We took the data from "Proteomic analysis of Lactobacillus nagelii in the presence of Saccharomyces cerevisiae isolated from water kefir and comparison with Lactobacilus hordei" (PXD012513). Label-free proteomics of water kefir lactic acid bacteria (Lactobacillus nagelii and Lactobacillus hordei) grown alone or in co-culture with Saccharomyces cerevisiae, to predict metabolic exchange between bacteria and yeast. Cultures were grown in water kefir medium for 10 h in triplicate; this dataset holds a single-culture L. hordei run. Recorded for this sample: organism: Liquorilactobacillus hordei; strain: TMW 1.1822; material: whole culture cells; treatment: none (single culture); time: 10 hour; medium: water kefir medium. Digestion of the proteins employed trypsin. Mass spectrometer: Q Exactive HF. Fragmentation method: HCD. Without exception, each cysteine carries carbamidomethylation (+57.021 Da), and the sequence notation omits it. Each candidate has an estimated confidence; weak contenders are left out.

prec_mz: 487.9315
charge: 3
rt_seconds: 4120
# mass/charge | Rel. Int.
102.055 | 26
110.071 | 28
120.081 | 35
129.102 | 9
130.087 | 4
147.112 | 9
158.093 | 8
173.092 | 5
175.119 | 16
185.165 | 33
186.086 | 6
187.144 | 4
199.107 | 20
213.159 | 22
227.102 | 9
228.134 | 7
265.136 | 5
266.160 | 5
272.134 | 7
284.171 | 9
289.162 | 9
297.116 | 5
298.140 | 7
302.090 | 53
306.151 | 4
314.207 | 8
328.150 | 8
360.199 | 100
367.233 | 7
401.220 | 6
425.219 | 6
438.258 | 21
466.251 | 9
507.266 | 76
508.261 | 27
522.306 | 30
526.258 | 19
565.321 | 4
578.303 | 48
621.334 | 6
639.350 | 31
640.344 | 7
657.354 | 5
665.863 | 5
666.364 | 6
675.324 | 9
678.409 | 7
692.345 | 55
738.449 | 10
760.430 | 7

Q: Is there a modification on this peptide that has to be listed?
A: No.

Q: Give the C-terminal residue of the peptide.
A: Arginine (R)

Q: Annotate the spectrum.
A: 175.119 y1; 289.162 y2; 360.199 y3; 507.266 y4; 578.303 y5; 692.345 y6; 657.354 b6; 158.093 y1-NH3; 272.134 y2-NH3; 675.324 y6-NH3; 565.321 y10-H2O++; 297.116 b3-H2O; 526.258 b5-H2O; 639.350 b6-H2O; 102.055 a1; 173.092 a2; 186.086 int. AN; 228.134 int. LN; 120.081 imm F

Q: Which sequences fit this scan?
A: EANKTILNAFANR
Chance of being right: 99%

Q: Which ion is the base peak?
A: The ion at m/z 360.199 is y3, corresponding to the last 3 residues (ANR), charge 1+.

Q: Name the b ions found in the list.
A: b6.